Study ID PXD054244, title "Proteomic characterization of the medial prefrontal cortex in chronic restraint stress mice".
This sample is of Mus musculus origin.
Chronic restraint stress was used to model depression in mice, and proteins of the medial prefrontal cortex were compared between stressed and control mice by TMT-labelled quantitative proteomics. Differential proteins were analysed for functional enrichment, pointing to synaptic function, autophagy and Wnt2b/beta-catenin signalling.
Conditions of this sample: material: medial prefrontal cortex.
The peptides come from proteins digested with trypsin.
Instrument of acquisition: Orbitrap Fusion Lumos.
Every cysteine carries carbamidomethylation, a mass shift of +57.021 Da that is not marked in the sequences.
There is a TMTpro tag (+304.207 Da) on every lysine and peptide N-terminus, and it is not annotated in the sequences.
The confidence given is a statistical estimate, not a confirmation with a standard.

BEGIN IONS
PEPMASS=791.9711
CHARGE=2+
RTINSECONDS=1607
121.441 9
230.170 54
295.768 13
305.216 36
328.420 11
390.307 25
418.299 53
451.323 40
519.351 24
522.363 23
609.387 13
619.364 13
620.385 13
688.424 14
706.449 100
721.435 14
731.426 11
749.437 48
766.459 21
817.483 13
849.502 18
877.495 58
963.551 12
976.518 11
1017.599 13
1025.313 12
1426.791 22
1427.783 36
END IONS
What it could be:
1) LTTEQPSAK - 0.99
Theoretical neutral mass: 1581.9223 Da; Mass error: +3.4 ppm; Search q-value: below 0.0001; Source protein: Mitogen-activated protein kinase kinase kinase 5 (Map3k5, O35099); Protein positions: 534-542; Protein's organism: Mus musculus; Measured neutral mass: 1581.928 Da
Fragment annotation:
- cleaved tag, 305.22
- a1+, 390.31
- b1+, 418.30
- y1+, 451.32
- b2+, 519.35
- y2+, 522.36
- y3+, 609.39
- b3+, 620.39
- y4-H2O+, 688.42
- y4+, 706.45
- b4-H2O+, 731.43
- b4+, 749.44
- y5-NH3+, 817.48
- a5+, 849.50
- b5+, 877.50
- y6+, 963.55